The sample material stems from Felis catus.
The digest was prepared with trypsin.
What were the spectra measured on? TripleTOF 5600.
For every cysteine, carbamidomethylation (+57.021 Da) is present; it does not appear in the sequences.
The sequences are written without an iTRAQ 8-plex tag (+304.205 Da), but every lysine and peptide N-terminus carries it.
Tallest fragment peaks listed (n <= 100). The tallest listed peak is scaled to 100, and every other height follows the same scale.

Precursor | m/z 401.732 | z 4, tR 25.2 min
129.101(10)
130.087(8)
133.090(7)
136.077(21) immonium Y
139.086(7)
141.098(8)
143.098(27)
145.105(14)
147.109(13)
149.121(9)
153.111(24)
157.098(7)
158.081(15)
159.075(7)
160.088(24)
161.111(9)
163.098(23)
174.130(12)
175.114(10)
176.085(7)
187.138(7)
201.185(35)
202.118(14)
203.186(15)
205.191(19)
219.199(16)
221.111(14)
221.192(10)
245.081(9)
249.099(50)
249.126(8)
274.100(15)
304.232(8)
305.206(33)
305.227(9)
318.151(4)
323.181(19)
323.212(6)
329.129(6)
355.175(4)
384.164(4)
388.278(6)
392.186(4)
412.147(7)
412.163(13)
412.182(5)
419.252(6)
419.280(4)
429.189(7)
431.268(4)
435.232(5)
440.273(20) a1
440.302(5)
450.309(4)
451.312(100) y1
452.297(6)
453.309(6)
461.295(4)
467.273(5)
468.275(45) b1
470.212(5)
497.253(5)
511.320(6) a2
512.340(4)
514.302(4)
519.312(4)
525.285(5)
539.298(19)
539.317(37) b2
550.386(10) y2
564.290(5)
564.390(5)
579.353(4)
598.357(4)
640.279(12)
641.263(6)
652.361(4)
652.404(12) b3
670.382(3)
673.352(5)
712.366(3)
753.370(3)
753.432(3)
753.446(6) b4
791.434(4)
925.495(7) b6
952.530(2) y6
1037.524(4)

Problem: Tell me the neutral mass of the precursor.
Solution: It is 1602.899 Da, since (m/z − 1.00728) × 4 gives that value.

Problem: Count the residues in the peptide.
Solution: The peptide has 9 residues.

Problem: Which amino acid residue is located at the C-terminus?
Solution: Residue: lysine (K).

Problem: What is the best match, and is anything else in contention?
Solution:
#1 YALTGDEVK (very high, 99%)

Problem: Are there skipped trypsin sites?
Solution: There are none.

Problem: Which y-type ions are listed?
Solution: y1, y2 and y6.

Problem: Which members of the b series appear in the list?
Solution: b1, b2, b3, b4 and b6.

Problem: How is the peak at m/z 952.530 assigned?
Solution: The ion y6 accounts for m/z 952.530: the last 6 residues (TGDEVK), charge 1+.